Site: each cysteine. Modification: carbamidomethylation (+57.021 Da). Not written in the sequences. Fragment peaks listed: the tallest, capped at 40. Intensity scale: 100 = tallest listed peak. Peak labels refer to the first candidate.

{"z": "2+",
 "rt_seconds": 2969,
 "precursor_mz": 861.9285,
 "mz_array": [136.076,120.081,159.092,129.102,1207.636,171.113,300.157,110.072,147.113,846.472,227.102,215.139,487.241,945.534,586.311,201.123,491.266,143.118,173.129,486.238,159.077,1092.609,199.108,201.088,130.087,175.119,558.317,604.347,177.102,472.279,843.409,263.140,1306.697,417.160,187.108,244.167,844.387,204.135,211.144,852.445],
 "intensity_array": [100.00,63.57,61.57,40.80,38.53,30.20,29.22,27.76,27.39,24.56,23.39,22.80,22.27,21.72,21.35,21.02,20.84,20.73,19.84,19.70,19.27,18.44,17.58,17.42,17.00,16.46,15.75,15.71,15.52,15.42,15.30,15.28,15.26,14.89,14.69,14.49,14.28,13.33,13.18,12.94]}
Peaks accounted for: 120.081 [immonium F], 159.077 [b2], 175.119 [y1], 417.160 [b4], 491.266 [y5], 604.347 [y6], 846.472 [y8], 945.534 [y9], 1092.609 [y10], 1207.636 [y11], 1306.697 [y12]
Best hit: SAEEVDFVEIIGGTTR 0.99
Calculated mass: 1721.8472 Da
Share of listed intensity explained: 28%
Cleavages seen: 9 of 15
Source protein: Heat shock protein homolog SSE1 (SSE1, P32589)
Neutral mass: 1721.842 Da
Peptide ends: one end was not made by the enzyme

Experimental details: Organism of origin: Saccharomyces cerevisiae. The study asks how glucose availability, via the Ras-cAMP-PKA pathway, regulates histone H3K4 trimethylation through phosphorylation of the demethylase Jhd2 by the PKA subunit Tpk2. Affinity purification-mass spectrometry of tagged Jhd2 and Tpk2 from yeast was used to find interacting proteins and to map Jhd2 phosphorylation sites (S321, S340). Protease for the digest: trypsin. Instrument and fragmentation method: Q Exactive HF, HCD.